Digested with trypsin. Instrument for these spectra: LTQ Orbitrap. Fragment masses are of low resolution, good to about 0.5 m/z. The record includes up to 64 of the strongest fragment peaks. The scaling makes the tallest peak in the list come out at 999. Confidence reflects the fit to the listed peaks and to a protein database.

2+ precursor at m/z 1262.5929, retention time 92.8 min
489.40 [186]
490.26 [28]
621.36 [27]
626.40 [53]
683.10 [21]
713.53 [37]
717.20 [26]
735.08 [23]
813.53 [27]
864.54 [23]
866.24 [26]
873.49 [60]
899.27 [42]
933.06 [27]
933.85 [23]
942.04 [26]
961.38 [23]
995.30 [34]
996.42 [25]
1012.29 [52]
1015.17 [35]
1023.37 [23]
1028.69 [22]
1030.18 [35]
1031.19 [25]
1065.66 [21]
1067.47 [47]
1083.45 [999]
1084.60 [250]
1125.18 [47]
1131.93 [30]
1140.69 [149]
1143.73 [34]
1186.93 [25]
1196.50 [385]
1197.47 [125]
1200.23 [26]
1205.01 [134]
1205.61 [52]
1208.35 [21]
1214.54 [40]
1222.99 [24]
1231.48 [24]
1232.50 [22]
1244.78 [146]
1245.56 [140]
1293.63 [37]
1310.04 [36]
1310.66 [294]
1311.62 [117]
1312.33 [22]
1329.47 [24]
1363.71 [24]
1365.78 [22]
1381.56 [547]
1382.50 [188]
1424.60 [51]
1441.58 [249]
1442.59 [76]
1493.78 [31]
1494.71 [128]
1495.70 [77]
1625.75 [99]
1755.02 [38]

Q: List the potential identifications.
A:
1. DEFSYQEMIANLPLC[Carbamidomethyl]SHPNPR[Label:13C(6)]	99%

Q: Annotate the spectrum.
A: 1083.45 = y9, 1381.56 = y12, 1196.50 = y10, 1310.66 = y11, 1084.60 = y9 iso1, 1441.58 = b12, 1382.50 = y12 iso1, 489.40 = y4, 1140.69 = y19++, 1205.01 = y20++, 1494.71 = y13, 1311.62 = y11 iso1, 1625.75 = y14, 1495.70 = y13 iso1, 1442.59 = b12 iso1, 873.49 = y7, 626.40 = y5, 1012.29 = b8-H2O, 1424.60 = b12-NH3, 899.27 = b7, 1214.54 = b10, 1293.63 = y11-NH3, 1030.18 = b8, 490.26 = y4 iso1, 813.53 = y14++, 942.04 = y16++, 1031.19 = b8 iso1, 1363.71 = y12-H2O

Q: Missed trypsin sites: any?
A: No site was missed.

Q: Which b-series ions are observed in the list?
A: b7, b8, b10 and b12.